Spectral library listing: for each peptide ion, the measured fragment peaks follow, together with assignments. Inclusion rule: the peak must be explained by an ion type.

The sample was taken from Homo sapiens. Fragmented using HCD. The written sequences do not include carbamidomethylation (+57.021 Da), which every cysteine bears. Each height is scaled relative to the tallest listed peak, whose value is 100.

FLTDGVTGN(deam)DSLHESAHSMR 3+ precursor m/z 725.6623
175.12 | 10 "y1+"
187.14 | 4 "internal LT-CO"
189.09 | 2 "internal TD-CO"
197.13 | 2 "internal LT-H2O"
201.12 | 4 "internal VT"
215.14 | 6 "internal LT"
217.08 | 7 "internal TD"
223.16 | 2 "internal LH-CO"
233.16 | 100 "a2+"
251.15 | 2 "internal LH"
261.16 | 39 "b2+"
272.12 | 2 "internal DGV"
274.10 | 19 "internal TDG"
306.16 | 4 "y2+"
344.19 | 2 "b3-H2O+"
362.21 | 7 "b3+"
373.17 | 8 "internal TDGV"
389.13 | 4 "internal TGN(deam)D"
393.19 | 11 "y3+"
459.22 | 4 "b4-H2O+"
477.23 | 2 "b4+"
477.71 | 11 "y8++"
530.25 | 10 "y4+"
534.25 | 4 "b5+"
577.77 | 9 "y10++"
601.29 | 10 "y5+"
615.31 | 2 "b6-H2O+"
635.28 | 10 "y11++"
688.32 | 26 "y6+"
692.80 | 5 "y12++"
716.36 | 4 "b7-H2O+"
719.66 | 8 "precursor-H2O+++"
721.31 | 27 "y13++"
762.83 | 11 "y14-H2O++"
771.83 | 93 "y14++"
799.35 | 3 "y7-H2O+"
817.36 | 28 "y7+"
821.37 | 15 "y15++"
840.88 | 4 "y16-H2O++"
849.88 | 54 "y16++"
898.88 | 7 "y17-NH3++"
907.39 | 37 "y17++"
936.41 | 2 "y8-H2O+"
948.91 | 21 "y18-H2O++"
954.42 | 40 "y8+"
957.92 | 73 "y18++"
1005.46 | 2 "y19-H2O++"
1014.46 | 6 "y19++"
1067.50 | 7 "y9+"
1136.53 | 4 "y10-H2O+"
1154.54 | 13 "y10+"
1269.57 | 9 "y11+"
1384.60 | 3 "y12+"
1542.67 | 12 "y14+"
Match probability: 0.99

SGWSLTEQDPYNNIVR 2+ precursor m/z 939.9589
136.08 | 2 "immonium Y"
159.09 | 33 "immonium W"
175.12 | 7 "y1+"
201.12 | 5 "internal SL"
244.09 | 2 "internal QD"
244.11 | 2 "internal GW"
256.11 | 2 "internal WS-H2O"
274.12 | 3 "internal WS"
274.19 | 4 "y2+"
284.16 | 2 "internal SLT-H2O"
302.17 | 3 "internal SLT"
313.13 | 2 "b3-H2O+"
331.14 | 11 "b3+"
400.16 | 6 "b4-H2O+"
418.17 | 7 "b4+"
513.25 | 4 "b5-H2O+"
615.36 | 3 "y5+"
858.45 | 4 "y7-NH3+"
875.48 | 100 "y7+"
990.51 | 12 "y8+"
1101.54 | 4 "y9-NH3+"
1118.57 | 16 "y9+"
1247.61 | 17 "y10+"
1348.65 | 25 "y11+"
1461.74 | 5 "y12+"
1530.76 | 2 "y13-H2O+"
1548.77 | 3 "y13+"
Match probability: 0.99

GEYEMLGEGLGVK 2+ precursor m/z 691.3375
129.10 | 5 "y1-H2O+"
130.09 | 5 "y1-NH3+"
136.08 | 75 "immonium Y"
147.11 | 10 "y1+"
159.08 | 11 "a2+"
187.07 | 25 "b2+"
217.14 | 4 "internal ML-CO"
228.13 | 1 "internal GLG"
233.10 | 1 "internal EM-CO"
244.09 | 3 "internal GEG"
245.13 | 1 "internal ML"
246.18 | 3 "y2+"
261.09 | 3 "internal EM"
265.12 | 21 "internal EY-CO"
275.10 | 3 "internal EY-H2O"
293.11 | 49 "internal EY"
300.16 | 4 "internal LGE"
303.20 | 24 "y3+"
322.14 | 1 "a3+"
327.20 | 1 "internal GLGV"
332.12 | 4 "b3-H2O+"
350.13 | 20 "b3+"
357.18 | 5 "internal LGEG"
416.29 | 5 "y4+"
424.15 | 11 "internal YEM"
431.20 | 3 "internal EMLG"
451.18 | 5 "a4+"
461.17 | 4 "b4-H2O+"
473.31 | 27 "y5+"
479.18 | 13 "b4+"
602.35 | 12 "y6+"
610.22 | 4 "b5+"
641.36 | 4 "y7-H2O+"
659.37 | 100 "y7+"
754.45 | 1 "y8-H2O+"
772.46 | 59 "y8+"
885.49 | 1 "y9-H2O+"
903.50 | 56 "y9+"
1014.53 | 8 "y10-H2O+"
1032.54 | 28 "y10+"
1195.60 | 11 "y11+"
Match probability: 0.99

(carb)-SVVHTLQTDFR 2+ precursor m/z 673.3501
110.07 | 62 "immonium H"
112.09 | 2 "immonium R-NH3"
120.08 | 8 "immonium F"
131.05 | 2 "b1+"
158.09 | 2 "y1-NH3+"
175.12 | 12 "y1+"
209.14 | 4 "internal VH-CO"
212.10 | 49 "b2-H2O+"
221.10 | 1 "internal HT-H2O"
230.11 | 21 "b2+"
237.14 | 13 "internal VH"
239.12 | 14 "internal HT"
242.15 | 2 "internal LQ"
301.19 | 2 "a3+"
305.16 | 6 "y2-NH3+"
322.19 | 100 "y2+"
329.18 | 7 "b3+"
338.18 | 3 "internal VHT"
343.20 | 2 "internal TLQ"
345.14 | 2 "internal QTD"
420.19 | 2 "y3-NH3+"
437.22 | 2 "y3+"
438.25 | 2 "a4+"
458.23 | 1 "internal LQTD"
466.24 | 8 "b4+"
480.26 | 3 "internal HTLQ"
500.26 | 19 "y8-H2O++"
509.26 | 13 "y8++"
521.24 | 2 "y4-NH3+"
538.27 | 3 "y4+"
549.28 | 2 "b5-H2O+"
549.79 | 4 "y9-H2O++"
558.80 | 4 "y9++"
567.29 | 5 "b5+"
648.32 | 2 "y5-H2O+"
649.29 | 2 "y5-NH3+"
662.37 | 2 "b6-H2O+"
664.35 | 1 "precursor-H2O++"
664.84 | 3 "precursor-NH3++"
666.32 | 13 "y5+"
779.41 | 31 "y6+"
862.45 | 4 "y7-H2O+"
880.46 | 68 "y7+"
999.51 | 7 "y8-H2O+"
1017.52 | 53 "y8+"
1024.51 | 2 "b9+"
1116.58 | 14 "y9+"
Match probability: 0.99

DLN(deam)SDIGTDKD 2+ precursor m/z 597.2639
185.06 | 1 "internal N(deam)S-H2O"
201.12 | 100 "a2+"
203.07 | 2 "internal N(deam)S"
229.12 | 26 "b2+"
244.13 | 6 "y2-H2O+"
262.14 | 7 "y2+"
300.08 | 4 "internal N(deam)SD-H2O"
318.10 | 5 "internal N(deam)SD"
344.15 | 9 "b3+"
377.17 | 4 "y3+"
387.19 | 1 "internal DIGT"
402.20 | 1 "internal GTDK"
403.19 | 2 "a4+"
413.17 | 2 "b4-H2O+"
431.18 | 4 "b4+"
478.22 | 6 "y4+"
517.22 | 4 "y5-H2O+"
528.19 | 3 "b5-H2O+"
535.24 | 22 "y5+"
546.20 | 4 "b5+"
630.31 | 1 "y6-H2O+"
648.32 | 15 "y6+"
763.35 | 8 "y7+"
832.37 | 1 "y8-H2O+"
850.38 | 21 "y8+"
947.40 | 9 "y9-H2O+"
965.41 | 49 "y9+"
Match probability: 0.99